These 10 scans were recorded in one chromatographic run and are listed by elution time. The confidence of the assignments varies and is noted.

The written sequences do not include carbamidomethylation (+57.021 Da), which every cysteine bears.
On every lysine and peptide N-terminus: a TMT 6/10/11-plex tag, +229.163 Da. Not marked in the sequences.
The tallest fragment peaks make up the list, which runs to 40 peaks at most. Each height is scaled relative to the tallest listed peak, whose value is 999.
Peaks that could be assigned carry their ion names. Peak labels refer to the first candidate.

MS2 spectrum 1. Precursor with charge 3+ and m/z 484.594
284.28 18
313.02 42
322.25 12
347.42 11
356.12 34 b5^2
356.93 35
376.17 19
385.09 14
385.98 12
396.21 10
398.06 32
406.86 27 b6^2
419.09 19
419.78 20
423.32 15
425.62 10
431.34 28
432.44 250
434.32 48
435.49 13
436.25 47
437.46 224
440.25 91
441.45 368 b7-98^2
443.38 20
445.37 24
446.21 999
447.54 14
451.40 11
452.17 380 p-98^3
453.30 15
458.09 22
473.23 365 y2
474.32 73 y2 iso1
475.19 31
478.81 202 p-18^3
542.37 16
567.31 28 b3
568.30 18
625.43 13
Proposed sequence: SLHGSTS(ph)PK
Reliability: 90%
Share of listed intensity explained: 41%
Cleavages seen: 4 of 8

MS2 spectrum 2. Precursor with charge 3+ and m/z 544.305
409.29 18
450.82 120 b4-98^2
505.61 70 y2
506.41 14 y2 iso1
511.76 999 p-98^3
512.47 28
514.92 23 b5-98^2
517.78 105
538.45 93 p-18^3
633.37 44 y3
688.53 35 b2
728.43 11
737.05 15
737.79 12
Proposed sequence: KTET(ph)QEK
Reliability: 95%
Share of listed intensity explained: 88%
Cleavages seen: 3 of 6

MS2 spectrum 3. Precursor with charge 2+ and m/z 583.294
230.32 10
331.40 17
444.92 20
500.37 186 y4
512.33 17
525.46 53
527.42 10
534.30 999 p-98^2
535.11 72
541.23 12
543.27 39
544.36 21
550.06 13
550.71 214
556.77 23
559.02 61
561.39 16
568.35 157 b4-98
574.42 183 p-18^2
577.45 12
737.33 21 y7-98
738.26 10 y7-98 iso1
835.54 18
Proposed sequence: TPAS(ph)PVER
Reliability: 90%
Share of listed intensity explained: 71%
Cleavages seen: 1 of 7

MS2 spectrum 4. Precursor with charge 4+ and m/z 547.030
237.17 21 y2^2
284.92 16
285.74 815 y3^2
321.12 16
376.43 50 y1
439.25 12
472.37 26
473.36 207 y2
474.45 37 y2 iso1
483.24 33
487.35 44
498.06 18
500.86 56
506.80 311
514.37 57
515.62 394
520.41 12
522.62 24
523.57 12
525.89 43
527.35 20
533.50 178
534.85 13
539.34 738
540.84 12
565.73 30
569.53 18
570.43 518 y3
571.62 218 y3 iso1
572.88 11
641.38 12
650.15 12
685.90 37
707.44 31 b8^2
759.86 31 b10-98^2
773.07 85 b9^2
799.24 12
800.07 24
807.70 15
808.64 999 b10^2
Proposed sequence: DMS(ph)PSKDNMAPPK
Reliability: 80%
Alternatives: DMSPS(ph)KDNMAPPK (confidence 15%)

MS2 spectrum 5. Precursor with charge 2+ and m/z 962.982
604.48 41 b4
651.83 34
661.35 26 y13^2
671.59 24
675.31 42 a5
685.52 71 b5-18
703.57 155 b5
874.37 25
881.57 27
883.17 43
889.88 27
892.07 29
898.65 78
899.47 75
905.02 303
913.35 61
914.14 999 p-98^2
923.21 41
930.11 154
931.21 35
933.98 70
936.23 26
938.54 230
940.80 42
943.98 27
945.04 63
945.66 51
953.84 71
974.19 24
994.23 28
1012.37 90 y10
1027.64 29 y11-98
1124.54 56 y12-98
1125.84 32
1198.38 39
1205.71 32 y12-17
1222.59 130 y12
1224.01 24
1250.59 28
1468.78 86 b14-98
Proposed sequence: VTSSVPLPSGGTSS(ph)PSR
Reliability: 60%
Alternatives: VTSSVPLPSGGTS(ph)SPSR (confidence 10%); VTSSVPLPS(ph)GGTSSPSR (confidence 10%); VTSSVPLPSGGT(ph)SSPSR (confidence 5%)

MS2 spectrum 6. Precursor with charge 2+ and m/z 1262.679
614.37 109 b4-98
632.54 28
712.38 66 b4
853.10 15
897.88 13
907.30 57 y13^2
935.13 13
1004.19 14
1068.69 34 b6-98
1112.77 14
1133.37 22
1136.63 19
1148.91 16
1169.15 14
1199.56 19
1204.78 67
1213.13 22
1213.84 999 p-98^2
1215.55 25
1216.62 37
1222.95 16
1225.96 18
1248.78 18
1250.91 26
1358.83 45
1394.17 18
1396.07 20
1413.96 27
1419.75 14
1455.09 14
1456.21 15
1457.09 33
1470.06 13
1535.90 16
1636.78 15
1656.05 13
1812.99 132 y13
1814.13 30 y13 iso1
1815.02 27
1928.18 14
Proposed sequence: S(ph)LSDPKPLSPTAEESAK
Reliability: 65%
Alternatives: SLS(ph)DPKPLSPTAEESAK (confidence 25%)

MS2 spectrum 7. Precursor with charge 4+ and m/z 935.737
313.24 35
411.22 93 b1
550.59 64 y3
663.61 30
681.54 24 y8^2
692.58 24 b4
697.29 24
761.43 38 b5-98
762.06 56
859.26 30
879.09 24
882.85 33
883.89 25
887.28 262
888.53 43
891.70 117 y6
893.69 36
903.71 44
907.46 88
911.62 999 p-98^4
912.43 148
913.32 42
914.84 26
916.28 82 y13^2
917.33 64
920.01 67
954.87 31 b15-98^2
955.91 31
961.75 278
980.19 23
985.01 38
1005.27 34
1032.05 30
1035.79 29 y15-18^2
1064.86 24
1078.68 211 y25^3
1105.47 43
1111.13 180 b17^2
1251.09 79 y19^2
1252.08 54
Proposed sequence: T(ph)PALS(ph)PQRPLTTQQPQSGTLKEPDSSK
Reliability: 90%
Share of listed intensity explained: 55%
Cleavages seen: 9 of 26

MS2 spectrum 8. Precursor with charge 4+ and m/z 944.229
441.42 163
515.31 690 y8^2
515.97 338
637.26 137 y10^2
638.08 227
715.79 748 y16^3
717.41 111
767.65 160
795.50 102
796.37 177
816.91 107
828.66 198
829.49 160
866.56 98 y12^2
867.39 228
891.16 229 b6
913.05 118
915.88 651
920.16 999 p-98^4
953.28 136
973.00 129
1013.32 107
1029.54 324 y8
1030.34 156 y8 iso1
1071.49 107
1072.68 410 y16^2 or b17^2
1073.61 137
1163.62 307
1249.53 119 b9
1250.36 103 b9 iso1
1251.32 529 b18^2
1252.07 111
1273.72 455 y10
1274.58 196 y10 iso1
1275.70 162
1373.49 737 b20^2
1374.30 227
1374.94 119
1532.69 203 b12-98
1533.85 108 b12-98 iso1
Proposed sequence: TQSESETQESLT(ph)PSEVTKPFPPSDASVK
Reliability: 50%
Alternatives: TQSESETQES(ph)LTPSEVTKPFPPSDASVK (confidence 35%)

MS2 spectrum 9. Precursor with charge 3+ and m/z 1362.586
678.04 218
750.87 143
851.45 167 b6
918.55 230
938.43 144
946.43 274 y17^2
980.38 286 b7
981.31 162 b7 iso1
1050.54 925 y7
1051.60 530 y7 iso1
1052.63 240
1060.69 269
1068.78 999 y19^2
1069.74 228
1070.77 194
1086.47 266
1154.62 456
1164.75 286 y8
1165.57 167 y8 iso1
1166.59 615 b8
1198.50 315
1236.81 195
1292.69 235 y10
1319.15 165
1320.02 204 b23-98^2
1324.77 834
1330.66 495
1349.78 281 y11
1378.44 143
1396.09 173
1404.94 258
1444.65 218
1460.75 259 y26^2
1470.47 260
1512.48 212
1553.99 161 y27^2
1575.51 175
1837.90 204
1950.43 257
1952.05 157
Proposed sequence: GQTYATEWSDDES(ph)GNPFGGNEANGGANPFEDDAK
Reliability: 55%
Alternatives: GQTYATEWS(ph)DDESGNPFGGNEANGGANPFEDDAK (confidence 30%)

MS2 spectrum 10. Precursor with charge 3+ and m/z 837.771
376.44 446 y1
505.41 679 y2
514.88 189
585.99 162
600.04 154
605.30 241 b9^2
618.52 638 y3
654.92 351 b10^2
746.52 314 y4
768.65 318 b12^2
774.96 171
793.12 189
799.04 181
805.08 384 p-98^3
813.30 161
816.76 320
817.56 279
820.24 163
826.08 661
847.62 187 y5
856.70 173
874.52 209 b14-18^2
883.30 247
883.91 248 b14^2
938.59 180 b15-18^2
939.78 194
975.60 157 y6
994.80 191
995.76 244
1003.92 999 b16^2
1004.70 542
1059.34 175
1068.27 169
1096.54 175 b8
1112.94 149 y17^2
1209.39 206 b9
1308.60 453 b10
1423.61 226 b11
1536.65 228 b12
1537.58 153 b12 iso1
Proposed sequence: GPETS(ph)SLDLVDIQTQLEK
Reliability: 40%
Alternatives: GPETSS(ph)LDLVDIQTQLEK (confidence 35%); GPET(ph)SSLDLVDIQTQLEK (confidence 25%)

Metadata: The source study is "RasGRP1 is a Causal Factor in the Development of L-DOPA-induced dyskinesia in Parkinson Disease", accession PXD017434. The sample originates from Mus musculus. Sample conditions: material: striatum; treatment: L-DOPA; extract: phosphopeptide enrichment (Fe-NTA). enzyme=trypsin. For these measurements the instrument was Orbitrap Fusion and fragmentation was done by CID. Fragment m/z values are accurate only to about 0.5.